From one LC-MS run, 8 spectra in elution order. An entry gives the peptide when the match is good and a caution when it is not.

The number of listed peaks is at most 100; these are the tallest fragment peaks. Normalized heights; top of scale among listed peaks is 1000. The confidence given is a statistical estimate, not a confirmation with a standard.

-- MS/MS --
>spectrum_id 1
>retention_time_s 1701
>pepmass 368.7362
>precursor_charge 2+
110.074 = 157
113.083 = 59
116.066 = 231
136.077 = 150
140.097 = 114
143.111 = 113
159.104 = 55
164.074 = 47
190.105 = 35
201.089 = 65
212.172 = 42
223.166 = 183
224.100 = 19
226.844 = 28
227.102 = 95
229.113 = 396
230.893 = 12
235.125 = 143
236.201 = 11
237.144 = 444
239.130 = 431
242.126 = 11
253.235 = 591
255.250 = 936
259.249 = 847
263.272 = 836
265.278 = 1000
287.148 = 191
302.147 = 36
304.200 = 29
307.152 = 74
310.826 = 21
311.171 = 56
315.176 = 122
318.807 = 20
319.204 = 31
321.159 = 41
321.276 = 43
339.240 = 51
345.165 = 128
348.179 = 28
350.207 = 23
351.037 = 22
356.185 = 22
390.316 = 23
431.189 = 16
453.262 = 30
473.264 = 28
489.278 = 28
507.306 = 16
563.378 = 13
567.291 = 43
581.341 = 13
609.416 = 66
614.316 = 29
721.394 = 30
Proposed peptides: not identified

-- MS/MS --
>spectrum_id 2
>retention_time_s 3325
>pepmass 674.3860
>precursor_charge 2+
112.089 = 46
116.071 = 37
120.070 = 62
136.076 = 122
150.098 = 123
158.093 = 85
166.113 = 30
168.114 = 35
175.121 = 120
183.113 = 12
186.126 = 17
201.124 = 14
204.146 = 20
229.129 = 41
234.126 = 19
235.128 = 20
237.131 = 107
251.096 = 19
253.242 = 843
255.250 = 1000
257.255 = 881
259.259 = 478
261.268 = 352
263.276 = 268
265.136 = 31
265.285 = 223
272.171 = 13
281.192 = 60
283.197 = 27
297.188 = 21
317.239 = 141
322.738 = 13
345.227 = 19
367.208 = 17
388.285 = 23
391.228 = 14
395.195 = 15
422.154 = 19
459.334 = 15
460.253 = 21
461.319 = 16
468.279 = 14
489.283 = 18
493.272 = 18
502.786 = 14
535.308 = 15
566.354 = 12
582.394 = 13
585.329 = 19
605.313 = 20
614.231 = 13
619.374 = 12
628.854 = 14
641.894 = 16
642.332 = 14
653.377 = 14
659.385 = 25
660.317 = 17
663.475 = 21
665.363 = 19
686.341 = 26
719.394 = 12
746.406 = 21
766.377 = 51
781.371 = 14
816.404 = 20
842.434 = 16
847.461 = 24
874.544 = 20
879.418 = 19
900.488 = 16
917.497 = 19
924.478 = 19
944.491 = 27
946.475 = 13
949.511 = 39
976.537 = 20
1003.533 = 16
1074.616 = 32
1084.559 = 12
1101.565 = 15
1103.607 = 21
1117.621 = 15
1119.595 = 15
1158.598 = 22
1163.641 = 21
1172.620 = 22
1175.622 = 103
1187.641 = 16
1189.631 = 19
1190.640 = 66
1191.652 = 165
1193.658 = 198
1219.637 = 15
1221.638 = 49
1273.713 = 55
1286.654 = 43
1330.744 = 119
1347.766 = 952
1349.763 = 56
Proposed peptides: no peptide assigned

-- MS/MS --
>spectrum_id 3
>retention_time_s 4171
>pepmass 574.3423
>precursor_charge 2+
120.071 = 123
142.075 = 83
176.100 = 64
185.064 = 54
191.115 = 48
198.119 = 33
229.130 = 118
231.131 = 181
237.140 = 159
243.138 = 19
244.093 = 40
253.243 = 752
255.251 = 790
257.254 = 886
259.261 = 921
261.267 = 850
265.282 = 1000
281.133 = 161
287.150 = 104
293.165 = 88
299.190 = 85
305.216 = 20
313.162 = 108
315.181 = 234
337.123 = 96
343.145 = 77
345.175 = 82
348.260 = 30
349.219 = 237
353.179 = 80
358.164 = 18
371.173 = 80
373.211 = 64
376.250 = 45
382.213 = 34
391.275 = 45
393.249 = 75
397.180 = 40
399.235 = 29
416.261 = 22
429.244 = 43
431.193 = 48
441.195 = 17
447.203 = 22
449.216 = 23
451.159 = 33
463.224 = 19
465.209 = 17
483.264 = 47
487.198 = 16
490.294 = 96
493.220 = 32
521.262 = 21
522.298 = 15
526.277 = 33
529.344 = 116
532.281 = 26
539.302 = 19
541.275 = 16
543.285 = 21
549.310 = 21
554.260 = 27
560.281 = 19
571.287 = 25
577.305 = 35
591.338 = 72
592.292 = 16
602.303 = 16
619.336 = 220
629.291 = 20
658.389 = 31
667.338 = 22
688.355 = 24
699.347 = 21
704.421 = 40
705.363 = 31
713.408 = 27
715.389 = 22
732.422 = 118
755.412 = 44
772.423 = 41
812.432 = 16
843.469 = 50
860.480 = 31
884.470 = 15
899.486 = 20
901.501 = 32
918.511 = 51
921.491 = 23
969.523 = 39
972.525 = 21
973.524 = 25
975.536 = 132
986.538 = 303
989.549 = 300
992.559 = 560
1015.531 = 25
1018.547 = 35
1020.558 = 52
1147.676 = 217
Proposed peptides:
- [TMTpro]-ANELQLR | 0.55
Fragment ions:
m/z 416.261: y3 +QLR
m/z 529.344: y4 +L
m/z 658.389: y5 +E
m/z 772.423: y6 +N
m/z 376.250: b1 +[TMTpro]-A
m/z 490.294: b2 +N
m/z 619.336: b3 +E
m/z 732.422: b4 +L
m/z 860.480: b5 +Q
m/z 399.235: y3-17
m/z 755.412: y6-17
m/z 602.303: b3-17
m/z 715.389: b4-17
m/z 348.260: a1
m/z 591.338: a3
m/z 704.421: a4
m/z 1147.676: precursor
m/z 305.216: intact tag

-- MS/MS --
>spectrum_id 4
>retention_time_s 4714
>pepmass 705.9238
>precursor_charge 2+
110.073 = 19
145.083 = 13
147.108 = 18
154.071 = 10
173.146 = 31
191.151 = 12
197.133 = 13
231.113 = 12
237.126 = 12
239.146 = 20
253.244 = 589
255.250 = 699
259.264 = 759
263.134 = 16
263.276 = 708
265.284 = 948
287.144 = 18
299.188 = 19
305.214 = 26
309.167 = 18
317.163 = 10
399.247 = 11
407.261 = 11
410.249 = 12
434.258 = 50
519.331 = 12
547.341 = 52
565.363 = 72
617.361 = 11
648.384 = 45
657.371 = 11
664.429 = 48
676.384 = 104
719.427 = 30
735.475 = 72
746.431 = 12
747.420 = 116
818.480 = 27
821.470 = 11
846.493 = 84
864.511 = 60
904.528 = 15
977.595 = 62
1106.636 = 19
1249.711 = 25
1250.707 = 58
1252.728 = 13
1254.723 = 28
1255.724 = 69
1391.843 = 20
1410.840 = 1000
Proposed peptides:
- [TMTpro]-EIAEVNK[TMTpro] | 0.20
- [TMTpro]-EIEAVNK[TMTpro] | 0.15
The order of two neighbouring residues is in doubt.
Fragment ions, assuming the first:
m/z 565.363: y2 +NK[TMTpro]
m/z 664.429: y3 +V
m/z 864.511: y5 +AE
m/z 977.595: y6 +I
m/z 434.258: b1 +[TMTpro]-E
m/z 547.341: b2 +I
m/z 747.420: b4 +AE
m/z 846.493: b5 +V
m/z 719.427: a4
m/z 1410.840: precursor
m/z 305.214: intact tag

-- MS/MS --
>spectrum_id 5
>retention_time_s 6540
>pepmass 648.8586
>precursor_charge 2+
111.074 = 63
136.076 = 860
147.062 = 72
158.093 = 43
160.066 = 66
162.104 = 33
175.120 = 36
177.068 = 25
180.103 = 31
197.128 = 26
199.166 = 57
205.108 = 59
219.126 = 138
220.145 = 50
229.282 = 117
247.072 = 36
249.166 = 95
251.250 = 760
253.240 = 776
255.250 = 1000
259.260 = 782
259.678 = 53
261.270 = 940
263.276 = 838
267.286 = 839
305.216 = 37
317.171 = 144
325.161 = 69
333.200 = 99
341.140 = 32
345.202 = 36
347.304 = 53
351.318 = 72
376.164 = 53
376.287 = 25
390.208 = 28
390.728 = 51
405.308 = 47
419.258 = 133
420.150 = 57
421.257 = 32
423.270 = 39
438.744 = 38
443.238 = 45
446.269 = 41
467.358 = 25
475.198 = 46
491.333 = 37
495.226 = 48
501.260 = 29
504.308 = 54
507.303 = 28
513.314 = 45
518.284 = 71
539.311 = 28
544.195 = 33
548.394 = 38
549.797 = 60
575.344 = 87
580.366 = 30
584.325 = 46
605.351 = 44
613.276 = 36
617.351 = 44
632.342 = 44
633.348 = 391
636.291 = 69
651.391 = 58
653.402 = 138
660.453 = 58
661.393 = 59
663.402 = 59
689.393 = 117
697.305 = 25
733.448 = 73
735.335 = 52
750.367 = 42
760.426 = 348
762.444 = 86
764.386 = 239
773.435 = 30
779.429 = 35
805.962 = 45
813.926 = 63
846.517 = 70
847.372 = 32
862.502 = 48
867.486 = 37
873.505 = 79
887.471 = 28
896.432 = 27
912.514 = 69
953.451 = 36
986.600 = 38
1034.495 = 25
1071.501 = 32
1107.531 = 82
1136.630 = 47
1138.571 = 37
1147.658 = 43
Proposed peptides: unidentified

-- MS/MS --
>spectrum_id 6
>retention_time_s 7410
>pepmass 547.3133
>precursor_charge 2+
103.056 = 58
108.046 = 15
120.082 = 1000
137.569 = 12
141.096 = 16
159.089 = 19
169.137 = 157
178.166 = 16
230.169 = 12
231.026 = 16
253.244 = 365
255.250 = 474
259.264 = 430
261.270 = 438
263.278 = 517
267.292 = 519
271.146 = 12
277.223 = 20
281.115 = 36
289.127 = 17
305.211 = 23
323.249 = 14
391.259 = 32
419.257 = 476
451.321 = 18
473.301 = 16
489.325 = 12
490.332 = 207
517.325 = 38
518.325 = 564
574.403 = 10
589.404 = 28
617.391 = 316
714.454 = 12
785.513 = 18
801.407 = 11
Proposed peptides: unknown

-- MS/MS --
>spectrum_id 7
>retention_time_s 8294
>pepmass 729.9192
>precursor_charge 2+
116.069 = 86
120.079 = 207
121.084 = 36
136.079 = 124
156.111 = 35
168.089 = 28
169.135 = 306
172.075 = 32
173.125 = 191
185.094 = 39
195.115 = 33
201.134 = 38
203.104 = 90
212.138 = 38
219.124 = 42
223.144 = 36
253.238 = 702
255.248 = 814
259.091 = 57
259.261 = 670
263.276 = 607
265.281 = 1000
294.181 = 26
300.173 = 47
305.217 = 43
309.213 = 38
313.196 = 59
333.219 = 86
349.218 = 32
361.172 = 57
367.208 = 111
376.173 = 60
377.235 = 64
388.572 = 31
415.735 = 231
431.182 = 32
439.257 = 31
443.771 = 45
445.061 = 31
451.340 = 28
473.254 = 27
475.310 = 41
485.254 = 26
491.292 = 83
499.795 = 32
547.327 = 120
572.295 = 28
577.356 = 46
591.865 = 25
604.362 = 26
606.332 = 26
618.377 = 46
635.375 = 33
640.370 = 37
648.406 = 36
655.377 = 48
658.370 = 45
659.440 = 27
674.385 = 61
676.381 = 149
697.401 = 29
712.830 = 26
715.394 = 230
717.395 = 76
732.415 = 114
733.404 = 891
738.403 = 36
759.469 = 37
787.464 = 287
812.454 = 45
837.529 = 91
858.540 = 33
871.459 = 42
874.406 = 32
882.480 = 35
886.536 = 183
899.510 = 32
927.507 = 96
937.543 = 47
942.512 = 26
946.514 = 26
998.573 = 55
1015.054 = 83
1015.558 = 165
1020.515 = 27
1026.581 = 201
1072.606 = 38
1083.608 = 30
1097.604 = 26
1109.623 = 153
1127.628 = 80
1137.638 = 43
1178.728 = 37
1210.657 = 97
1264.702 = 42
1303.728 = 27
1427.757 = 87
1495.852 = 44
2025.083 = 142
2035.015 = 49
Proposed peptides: not identified

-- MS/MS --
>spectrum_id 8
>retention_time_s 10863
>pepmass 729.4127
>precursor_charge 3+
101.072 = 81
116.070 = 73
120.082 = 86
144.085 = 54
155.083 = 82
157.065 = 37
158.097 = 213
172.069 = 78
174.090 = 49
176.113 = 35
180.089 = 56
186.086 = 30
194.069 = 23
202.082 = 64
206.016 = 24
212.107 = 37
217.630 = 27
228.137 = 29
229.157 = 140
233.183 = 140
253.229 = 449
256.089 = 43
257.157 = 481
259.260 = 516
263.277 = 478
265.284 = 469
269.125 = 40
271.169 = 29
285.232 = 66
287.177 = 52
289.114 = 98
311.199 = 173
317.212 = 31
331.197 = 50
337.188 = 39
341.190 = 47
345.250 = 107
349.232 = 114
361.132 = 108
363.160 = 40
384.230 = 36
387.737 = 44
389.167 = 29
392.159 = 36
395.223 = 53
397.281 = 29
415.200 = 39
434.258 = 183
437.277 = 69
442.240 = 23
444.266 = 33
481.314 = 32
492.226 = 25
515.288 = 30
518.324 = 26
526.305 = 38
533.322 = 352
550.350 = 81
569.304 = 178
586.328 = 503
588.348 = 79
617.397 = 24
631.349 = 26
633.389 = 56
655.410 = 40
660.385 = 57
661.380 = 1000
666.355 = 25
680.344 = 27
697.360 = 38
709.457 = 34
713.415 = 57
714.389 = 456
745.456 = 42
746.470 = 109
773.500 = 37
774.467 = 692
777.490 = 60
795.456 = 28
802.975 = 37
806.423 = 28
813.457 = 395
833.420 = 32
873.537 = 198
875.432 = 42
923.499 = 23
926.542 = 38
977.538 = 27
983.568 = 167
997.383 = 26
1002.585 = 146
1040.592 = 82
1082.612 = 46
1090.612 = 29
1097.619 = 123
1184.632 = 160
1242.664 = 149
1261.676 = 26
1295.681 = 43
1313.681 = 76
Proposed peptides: unidentified

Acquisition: Organism: Cricetulus griseus. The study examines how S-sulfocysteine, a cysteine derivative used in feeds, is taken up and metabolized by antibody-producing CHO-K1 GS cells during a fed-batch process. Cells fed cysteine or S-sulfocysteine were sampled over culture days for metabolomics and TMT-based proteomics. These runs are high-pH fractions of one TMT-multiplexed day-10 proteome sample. Conditions of this sample: run type: fraction series; strain: CHO-K1 GS; material: cells; extract: tryptic peptides, high pH reversed-phase fraction; fraction: fraction 2. Protein digestion was performed with trypsin. The spectra were recorded on timsTOF Pro.